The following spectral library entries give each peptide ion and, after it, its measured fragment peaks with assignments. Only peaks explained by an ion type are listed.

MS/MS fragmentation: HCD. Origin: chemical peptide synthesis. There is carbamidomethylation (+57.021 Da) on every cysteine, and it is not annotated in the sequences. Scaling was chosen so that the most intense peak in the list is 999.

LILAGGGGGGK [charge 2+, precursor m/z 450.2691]
129.10[68] y1-H2O
147.11[64] y1
157.13[42] internal LA-CO
185.13[57] internal LA
199.18[704] a2
227.18[410] b2
337.19[50] y9²⁺
340.26[72] b3
432.22[51] y6
489.24[352] y7
560.28[447] y8
673.36[999] y9
786.45[46] y10
Probability: 99%